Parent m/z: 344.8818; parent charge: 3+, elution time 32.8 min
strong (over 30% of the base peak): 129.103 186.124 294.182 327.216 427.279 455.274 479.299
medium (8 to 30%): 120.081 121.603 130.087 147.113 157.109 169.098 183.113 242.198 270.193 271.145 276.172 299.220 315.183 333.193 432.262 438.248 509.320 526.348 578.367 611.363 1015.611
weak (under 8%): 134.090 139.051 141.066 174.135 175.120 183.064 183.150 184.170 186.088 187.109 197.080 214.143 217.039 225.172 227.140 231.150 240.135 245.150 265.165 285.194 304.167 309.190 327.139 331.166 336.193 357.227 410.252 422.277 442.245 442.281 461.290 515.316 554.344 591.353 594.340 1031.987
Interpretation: RIGQVGKFK
Match confidence: 0.99
Runners-up: none found
Modifications: none
Calculated monoisotopic mass: 1031.6240 Da
Mass error: -0.4 ppm
Organism: Homo sapiens
Measured neutral mass: 1031.624 Da
Fragment matches:
147.113,y1
294.182,y2
422.277,y3
479.299,y4
578.367,y5
270.193,b2
327.216,b3
455.274,b4
554.344,b5
611.363,b6
129.103,y1-H2O
130.087,y1-NH3
276.172,y2-H2O
461.290,y4-H2O
438.248,b4-NH3
594.340,b6-NH3
242.198,a2
299.220,a3
427.279,a4
526.348,a5
186.088,int. GQ
186.124,int. GK
285.194,int. VGK
333.193,int. GKF
432.262,int. VGKF
120.081,imm F

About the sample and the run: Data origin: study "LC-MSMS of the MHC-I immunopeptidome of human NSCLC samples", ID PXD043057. Taxonomy: Homo sapiens. No protease was used to prepare these peptides. Which instrument? orbitrap.